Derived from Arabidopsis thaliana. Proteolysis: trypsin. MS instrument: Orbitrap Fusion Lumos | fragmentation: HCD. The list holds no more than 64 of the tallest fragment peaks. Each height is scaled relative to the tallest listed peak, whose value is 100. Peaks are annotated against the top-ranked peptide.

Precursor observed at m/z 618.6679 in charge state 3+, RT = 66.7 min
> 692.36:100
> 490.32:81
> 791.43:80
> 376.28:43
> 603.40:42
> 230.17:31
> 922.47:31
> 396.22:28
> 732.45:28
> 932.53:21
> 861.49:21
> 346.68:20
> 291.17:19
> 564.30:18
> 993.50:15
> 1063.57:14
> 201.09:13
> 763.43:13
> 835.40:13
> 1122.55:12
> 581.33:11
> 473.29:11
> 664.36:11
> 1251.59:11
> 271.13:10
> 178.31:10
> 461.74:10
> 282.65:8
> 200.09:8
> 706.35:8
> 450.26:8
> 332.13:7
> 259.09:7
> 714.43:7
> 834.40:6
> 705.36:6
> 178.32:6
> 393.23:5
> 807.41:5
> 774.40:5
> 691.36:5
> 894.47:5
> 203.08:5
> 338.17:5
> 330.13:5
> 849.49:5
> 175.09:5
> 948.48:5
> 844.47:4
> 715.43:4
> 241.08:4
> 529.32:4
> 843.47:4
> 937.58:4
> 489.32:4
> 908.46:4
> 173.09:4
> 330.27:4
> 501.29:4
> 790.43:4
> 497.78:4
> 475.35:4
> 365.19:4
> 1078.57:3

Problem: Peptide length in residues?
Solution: 12 residues.

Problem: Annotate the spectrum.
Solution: {"y1": 376.28, "y2": 490.32, "y3": 603.40, "y4": 732.45, "y5": 861.49, "y6": 932.53, "y7": 1063.57, "b1": 393.23, "b2": 450.26, "b3": 564.30, "b4": 692.36, "b5": 791.43, "b6": 922.47, "b7": 993.50, "b8": 1122.55, "b9": 1251.59, "y2-17": 473.29, "y4-18": 714.43, "y5-18": 843.47, "b5-17": 774.40, "a4": 664.36, "a5": 763.43, "a6": 894.47, "internal AE-28": 173.09, "internal MA-28": 175.09, "internal AE": 201.09, "internal MA": 203.08, "internal EE-18": 241.08, "internal EE": 259.09, "internal AEE": 330.13, "internal MAE": 332.13, "whole tag": 230.17, "y5-18 iso1": 844.47}

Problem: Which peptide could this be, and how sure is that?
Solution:
1. (+229.16)-YGNQVMAEELNK(+229.16) (confidence 99%)